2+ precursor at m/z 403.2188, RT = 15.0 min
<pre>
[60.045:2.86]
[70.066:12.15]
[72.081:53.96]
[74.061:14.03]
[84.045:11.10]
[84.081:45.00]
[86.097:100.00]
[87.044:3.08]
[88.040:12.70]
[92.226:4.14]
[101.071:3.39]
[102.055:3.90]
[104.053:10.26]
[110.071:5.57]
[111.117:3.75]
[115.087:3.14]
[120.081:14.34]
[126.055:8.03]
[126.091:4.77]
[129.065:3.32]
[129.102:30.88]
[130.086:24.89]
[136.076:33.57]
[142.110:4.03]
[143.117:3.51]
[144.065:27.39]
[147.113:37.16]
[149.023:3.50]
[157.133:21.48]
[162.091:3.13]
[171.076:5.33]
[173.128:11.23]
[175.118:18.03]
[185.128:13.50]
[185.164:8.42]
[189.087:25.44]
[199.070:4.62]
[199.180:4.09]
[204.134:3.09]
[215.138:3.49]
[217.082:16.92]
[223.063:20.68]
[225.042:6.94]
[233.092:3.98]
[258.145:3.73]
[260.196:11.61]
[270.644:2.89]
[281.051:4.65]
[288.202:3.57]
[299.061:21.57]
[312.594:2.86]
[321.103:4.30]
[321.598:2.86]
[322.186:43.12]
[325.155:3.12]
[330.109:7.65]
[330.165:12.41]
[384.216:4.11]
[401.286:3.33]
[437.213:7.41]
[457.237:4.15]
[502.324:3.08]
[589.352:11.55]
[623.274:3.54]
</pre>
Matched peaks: y(1) +K at 147.113 | y(2) +I at 260.196 | y(4) +EL at 502.324 | y(5) +S at 589.352 | b(2) +DT at 217.082 | y(1)-18 at 129.102 | y(1)-17 at 130.086 | b(2)-18 at 199.070 | a(1) at 88.040 | a(2) at 189.087 | SEL internal at 330.165 | imm(S) at 60.045 | imm(T) at 74.061 | imm(E-18) at 84.045 | imm(K-17) at 84.081 | imm(L/I) at 86.097 | imm(E) at 102.055
Peptide: DTSELIK - high
Formula: C34H60N8O14 | Precursor error: +0.2 ppm | Explained intensity: 45% | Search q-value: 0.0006 | Source protein: Apolipophorins (apolpp, Q9V496) | Protein positions: 1394-1400 | Precursor neutral mass: 804.423 Da

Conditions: The analysed material came from Drosophila melanogaster. The sample: material: larval hemolymph; genotype: fat body Mgat2-V5-TurboID (Golgi-targeted); treatment: wing disc ablation. Proteins were digested with trypsin. The spectra come from Q Exactive, and fragmentation was by HCD.